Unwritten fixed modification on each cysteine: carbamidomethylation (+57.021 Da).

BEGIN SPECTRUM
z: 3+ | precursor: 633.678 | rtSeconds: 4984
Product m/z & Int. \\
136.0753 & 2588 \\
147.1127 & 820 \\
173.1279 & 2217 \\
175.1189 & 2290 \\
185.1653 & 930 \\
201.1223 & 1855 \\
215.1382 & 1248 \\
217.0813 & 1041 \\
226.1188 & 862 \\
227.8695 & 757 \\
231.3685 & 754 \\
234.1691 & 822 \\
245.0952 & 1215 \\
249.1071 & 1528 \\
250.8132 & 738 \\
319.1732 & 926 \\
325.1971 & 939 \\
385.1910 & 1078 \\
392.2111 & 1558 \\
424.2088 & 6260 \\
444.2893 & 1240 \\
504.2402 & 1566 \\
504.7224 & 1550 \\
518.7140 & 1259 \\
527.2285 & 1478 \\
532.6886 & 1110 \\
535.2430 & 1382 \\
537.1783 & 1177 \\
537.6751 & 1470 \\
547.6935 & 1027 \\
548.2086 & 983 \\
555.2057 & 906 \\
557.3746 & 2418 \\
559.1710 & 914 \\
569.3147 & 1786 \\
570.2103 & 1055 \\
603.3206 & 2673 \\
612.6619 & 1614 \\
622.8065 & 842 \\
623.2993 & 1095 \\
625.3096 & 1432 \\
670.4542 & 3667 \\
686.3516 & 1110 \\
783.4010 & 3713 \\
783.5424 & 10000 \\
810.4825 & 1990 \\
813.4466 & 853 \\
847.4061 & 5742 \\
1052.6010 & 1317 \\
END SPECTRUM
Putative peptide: LKPGMVLAIEPM(ox)VNAGSR
Probability correct: 90%
Mods: oxidation on M12 | Molecular formula: C82H143N23O24S2 | Explained intensity: 29% | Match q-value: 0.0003 | From protein: Methionine aminopeptidase (map, A0ABM5M3L0) | Taxon: Bacillus atrophaeus | Precursor neutral mass: 1898.012 Da | Stretches of unproven order: L1-A8, I9-E10, P11-M12, V13-A15, G16-S17
Fragment matches: 175.1189 y1; 319.1732 y3; 385.1910 int PGMV; 392.2111 y8-CH4SO(2+); 424.2088 y8(2+); 569.3147 int PGMVLA; 603.3206 y6; 810.4825 b8; 847.4061 y8; 1052.6010 b10

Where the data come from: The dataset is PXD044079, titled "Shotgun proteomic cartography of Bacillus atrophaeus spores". The sample derives from Bacillus atrophaeus ATCC 9372. Digest: trypsin. Mass spectrometer: Q Exactive HF.